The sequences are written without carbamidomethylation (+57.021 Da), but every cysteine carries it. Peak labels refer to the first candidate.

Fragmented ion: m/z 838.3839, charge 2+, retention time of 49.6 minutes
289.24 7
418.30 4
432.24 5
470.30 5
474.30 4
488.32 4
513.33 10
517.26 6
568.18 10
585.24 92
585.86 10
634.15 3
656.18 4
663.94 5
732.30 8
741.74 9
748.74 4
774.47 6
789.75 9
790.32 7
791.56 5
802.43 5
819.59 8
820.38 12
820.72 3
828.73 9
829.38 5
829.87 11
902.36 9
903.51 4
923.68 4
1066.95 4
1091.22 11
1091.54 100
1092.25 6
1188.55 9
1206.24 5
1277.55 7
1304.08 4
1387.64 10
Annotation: y2 (289.24), y3 (418.30), b4 (470.30), b5-17 (568.18), b5 (585.24), y6 (774.47), precursor-18^2+ (829.38), b8 (902.36), y9 (1091.54), y10-18 (1188.55), y11 (1277.55), b12 (1387.64)
Sequence: RLEAN[Deamidated]GMENIEENR
Confidence in the match: very high, 99%
Molecular formula: C66H110N22O27S | Calculated monoisotopic mass: 1674.7631 Da | Precursor mass error: -5.9 ppm | Intensity explained: 59% | From protein: Fructose-bisphosphate aldolase (AB1Y20_009812, A0AB34K5M0) | Position in protein: 74-87 | Taxon: Prymnesium parvum | Neutral mass: 1674.753 Da

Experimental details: Organism: Prymnesium parvum. The sample: strain: 12B1; material: lyophilized cell pellet; extract: tryptic peptides (urea/SDS lysate). The protease here was trypsin. These are CID spectra acquired on Orbitrap Fusion. MS2 resolution: low (0.5 m/z tolerance).